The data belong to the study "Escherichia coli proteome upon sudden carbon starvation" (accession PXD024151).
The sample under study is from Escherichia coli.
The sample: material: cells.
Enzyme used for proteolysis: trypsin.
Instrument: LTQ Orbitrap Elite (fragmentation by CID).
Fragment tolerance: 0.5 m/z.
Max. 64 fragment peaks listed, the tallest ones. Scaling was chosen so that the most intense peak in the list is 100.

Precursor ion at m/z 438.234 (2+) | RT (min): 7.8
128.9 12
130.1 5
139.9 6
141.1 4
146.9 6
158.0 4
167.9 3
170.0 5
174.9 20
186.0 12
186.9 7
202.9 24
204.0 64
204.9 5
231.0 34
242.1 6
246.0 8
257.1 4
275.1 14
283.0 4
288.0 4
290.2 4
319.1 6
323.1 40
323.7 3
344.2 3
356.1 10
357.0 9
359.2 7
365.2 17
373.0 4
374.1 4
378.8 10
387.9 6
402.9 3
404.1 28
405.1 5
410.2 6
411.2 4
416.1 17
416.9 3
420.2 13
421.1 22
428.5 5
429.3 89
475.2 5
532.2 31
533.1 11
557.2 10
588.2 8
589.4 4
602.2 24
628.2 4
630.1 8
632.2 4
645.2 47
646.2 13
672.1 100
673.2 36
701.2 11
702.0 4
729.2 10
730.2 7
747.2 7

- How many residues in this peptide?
  The peptide has 8 residues.

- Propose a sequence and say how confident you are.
  TGEIRDGK
Estimated confidence: good
Could also be: TEGIRDGK [speculative]

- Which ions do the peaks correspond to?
  y1-H2O: 128.9
y1: 146.9
y2-H2O: 186.0
y2: 204.0
b3: 288.0
y3: 319.1
b7++: 365.2
y7-H2O++: 378.8
prec-H2O++: 429.3
y4: 475.2
b5: 557.2
y5: 588.2
b6: 672.1
b6 isotope: 673.2
a7: 701.2
b7: 729.2

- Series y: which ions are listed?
  y1, y2, y3, y4 and y5.

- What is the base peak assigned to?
  That's b6 at m/z 672.1, in other words the first 6 residues (TGEIRD), charge 1+.